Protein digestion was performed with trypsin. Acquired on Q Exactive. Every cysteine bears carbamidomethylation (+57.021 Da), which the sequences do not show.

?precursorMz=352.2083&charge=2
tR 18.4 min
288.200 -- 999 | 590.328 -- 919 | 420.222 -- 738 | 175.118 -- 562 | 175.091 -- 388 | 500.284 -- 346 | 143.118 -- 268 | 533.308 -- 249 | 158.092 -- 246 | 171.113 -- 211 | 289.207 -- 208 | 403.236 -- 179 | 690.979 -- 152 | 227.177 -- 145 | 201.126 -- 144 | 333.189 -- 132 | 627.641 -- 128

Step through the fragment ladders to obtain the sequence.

Precursor at m/z 352.2083 and 2+, hence neutral mass 702.402 Da.

Reading the y ions from the C-terminus, with water plus a proton (19.018) as the start:
y1 175.118: +156.100 = R
y3 333.189: +158.071 = possibly A + S, or G + T (order not shown)
y4 420.222: +87.033 = S
y5 533.308: +113.086 = L/I
y6 590.328: +57.020 = G
The last y ion falls 113.08 short of MH+, which corresponds to L/I

From these steps alone: LGLS{158.071}R. Any L could be I.

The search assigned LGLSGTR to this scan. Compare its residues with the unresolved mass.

158.071 Da is GT, whose residues add up to 158.069.
Calculated mass 702.402 Da; observed 702.402 Da.

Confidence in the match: high
Peak assignments: {"a2": 143.118, "y1-NH3": 158.092, "b2": 171.113, "y1": 175.118, "int LS": 201.126, "y3": 333.189, "y4": 420.222, "y5": 533.308, "y6": 590.328}